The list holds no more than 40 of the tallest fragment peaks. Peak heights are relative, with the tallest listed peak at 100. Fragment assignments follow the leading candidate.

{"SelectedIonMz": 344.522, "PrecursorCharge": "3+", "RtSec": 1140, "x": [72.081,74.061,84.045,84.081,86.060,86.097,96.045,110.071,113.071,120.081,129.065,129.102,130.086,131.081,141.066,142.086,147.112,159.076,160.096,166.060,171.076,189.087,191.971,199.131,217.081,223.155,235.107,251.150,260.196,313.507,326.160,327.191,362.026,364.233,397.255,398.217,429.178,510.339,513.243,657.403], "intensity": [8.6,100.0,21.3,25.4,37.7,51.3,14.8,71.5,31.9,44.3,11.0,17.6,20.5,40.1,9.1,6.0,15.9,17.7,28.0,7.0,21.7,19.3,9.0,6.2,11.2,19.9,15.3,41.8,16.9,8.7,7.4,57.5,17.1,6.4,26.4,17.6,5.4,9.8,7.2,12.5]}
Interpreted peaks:
147.11	y1
74.06	y1++
260.20	y2
397.26	y3
199.13	y3++
510.34	y4
657.40	y5
159.08	b2
129.10	y1-H2O
130.09	y1-NH3
141.07	b2-H2O
131.08	a2
189.09	internal TD-CO
217.08	internal TD
223.16	internal IH-CO
251.15	internal IH
364.23	internal IHL
398.22	internal FIH
513.24	internal DFIH
84.08	imm(K-NH3)
86.10	imm(L/I)
110.07	imm(H)
120.08	imm(F)
Peptide: GTTDFIHLK (0.99)
Mods: none | Formula: C47H74N12O14 | Monoisotopic mass: 1030.5447 Da | Intensity explained: 66% | Cleavages seen: 6 of 8 | From protein: Probable JmjC domain-containing histone demethylation protein 2C (JMJD1C, Q15652) | Residues whose order the peaks leave open: G1-T2, T3-D4

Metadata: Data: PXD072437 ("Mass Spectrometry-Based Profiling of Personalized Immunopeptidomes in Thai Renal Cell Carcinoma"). Species of origin: Homo sapiens. Tissue pulverised and lysed; HLA class I complexes immunopurified with W6/32 antibody on Protein G; peptides eluted in 10% acetic acid; offline RP-HPLC into 11 pooled fractions; nano LC-MS/MS on Q Exactive, label-free. Experimental condition: material: kidney tumour tissue; clinical group: renal cell carcinoma; extract: HLA class I immunopeptides (W6/32 immunoprecipitation); fraction: 2. Protease digestion: not performed. The mass spectrometer used for acquisition was Q Exactive HF.